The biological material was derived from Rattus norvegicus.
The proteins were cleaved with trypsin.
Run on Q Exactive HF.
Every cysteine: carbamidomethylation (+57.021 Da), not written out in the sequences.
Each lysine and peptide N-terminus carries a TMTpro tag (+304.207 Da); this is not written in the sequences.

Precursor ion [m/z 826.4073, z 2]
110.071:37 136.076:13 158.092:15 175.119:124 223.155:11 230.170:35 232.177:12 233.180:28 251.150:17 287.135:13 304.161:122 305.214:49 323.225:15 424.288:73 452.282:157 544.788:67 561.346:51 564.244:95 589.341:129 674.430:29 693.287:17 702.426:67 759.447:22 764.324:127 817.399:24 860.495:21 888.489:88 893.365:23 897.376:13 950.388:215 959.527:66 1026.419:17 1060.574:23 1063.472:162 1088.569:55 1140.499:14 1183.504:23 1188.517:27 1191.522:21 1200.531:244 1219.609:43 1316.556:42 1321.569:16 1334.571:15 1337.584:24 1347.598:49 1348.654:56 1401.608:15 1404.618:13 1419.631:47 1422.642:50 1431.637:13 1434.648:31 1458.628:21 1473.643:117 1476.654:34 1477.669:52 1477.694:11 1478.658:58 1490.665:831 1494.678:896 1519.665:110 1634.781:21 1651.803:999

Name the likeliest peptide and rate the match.
FHLGEAEMEER [near certain, 99%]

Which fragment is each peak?
y1	175.119
y2	304.161
y4	564.244
y5	693.287
y6	764.324
y7	893.365
y8	950.388
y9	1063.472
y10	1200.531
b1	452.282
b2	589.341
b3	702.426
b4	759.447
b5	888.489
b6	959.527
b7	1088.569
b7(2+)	544.788
b8	1219.609
b9	1348.654
b10	1477.694
y1-NH3	158.092
y2-NH3	287.135
y10-NH3	1183.504
a1	424.288
a2	561.346
a3	674.430
a5	860.495
a7	1060.574
precursor-H2O(2+)	817.399
precursor	1651.803
Imm-H	110.071
tag ion	305.214

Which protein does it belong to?
RCG52346, isoform CRA_b (rCG_52346, A6K128), residues 11 to 21; number of other genes with the same peptide: 1.

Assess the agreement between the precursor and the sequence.
That is an error of +0.2 ppm, since the calculated m/z is 826.4071.